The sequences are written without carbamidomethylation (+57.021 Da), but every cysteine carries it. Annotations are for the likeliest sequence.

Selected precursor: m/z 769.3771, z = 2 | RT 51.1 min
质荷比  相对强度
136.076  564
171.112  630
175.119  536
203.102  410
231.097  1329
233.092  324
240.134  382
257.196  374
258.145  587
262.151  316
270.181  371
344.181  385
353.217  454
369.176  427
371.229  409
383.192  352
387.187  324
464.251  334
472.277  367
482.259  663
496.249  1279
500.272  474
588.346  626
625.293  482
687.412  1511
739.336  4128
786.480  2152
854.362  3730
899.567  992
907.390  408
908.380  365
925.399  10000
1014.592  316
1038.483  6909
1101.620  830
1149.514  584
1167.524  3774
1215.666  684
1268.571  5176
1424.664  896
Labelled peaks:
- y1 +R, 175.119
- y2 +S, 262.151
- y4 +SF, 496.249
- y5 +E, 625.293
- y6 +N, 739.336
- y7 +D, 854.362
- y8 +A, 925.399
- y9 +I, 1038.483
- y10 +E, 1167.524
- y11 +T, 1268.571
- y13 +GV, 1424.664
- b2 +LG, 171.112
- b3 +V, 270.181
- b4 +T, 371.229
- b5 +E, 500.272
- y8-H2O, 907.390
- y8-NH3, 908.380
- y10-H2O, 1149.514
- b4-H2O, 353.217
- b5-H2O, 482.259
- a5, 472.277
- internal-TE-CO, 203.102
- internal-TE, 231.097
- internal-GVT-H2O, 240.134
- internal-GVT, 258.145
- internal-TEI, 344.181
- internal-GVTE, 387.187
Best candidate: LGVTEIADNESFSR
Probability: 99%
Theoretical neutral mass: 1536.7420 Da
Precursor error: -1.5 ppm
Protein match: PID domain-containing protein (G4LX29)
Residues: 27-40
Protein's organism: Schistosoma mansoni
Observed mass: 1536.740 Da
Residues whose order the peaks leave open: S11-F12
Probable second peptide in the scan: YSANSDIVVITAGAR (2+), giving y6 588.346, y7 687.412, y8 786.480, y9 899.567, y10 1014.592, y11 1101.620, y12 1215.666

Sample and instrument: Source organism: Schistosoma mansoni. Experimental condition: material: esophageal fragment of adult worm; time: adult, 45 days after mouse infection. Digested with trypsin. The measurements were made on Q Exactive HF.